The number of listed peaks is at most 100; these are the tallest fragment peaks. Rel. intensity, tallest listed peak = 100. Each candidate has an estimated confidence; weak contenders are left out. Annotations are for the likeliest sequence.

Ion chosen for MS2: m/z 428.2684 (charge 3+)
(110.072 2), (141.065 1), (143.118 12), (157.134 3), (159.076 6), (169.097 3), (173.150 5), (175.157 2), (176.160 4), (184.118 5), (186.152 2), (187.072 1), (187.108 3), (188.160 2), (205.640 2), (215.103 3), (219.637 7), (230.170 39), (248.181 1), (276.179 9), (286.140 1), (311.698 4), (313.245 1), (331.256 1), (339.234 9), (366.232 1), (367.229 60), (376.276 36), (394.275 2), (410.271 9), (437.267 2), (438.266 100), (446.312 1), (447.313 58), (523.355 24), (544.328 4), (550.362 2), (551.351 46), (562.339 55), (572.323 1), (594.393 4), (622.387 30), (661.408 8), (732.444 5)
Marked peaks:
376.276	y1 +K[TMT6plex]
447.313	y2 +A
562.339	y3 +D
661.408	y4 +V
732.444	y5 +A
367.229	b1 +[TMT6plex]-H
184.118	b1++
438.266	b2 +A
219.637	b2++
551.351	b3 +L
276.179	b3++
622.387	b4 +A
311.698	b4++
544.328	y3-H2O
339.234	a1
410.271	a2
523.355	a3
594.393	a4
159.076	int DA-CO
187.072	int DA
187.108	int VD-CO
215.103	int VD
286.140	int AVD
110.072	immonium H
230.170	cleaved tag
Call: [TMT6plex]-HALAVDAK[TMT6plex] (prob. 0.99)
PTMs: a TMT 6/10/11-plex tag on the N-terminus and a TMT 6/10/11-plex tag on K8 | Chemical formula: C52[13C]8H101N13[15N]2O15 | Calculated monoisotopic mass: 1281.7811 Da | Precursor error: +1.8 ppm | Matched intensity: 92% | Bonds covered: 7 of 7 | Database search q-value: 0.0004 | Protein: Focal adhesion kinase 1 (PTK2, Q05397) | Species: Homo sapiens | Precursor neutral mass: 1281.783 Da | Termini: one end was not made by the enzyme | Stretches of unproven order: none

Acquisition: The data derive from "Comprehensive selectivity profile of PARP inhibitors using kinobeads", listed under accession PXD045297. Source organism: Homo sapiens. Conditions of this sample: material: lysate mix of HEK293, K-562, HepG2 cells and placenta; method: kinobeads pull-down, TMT labelled. Protease: trypsin.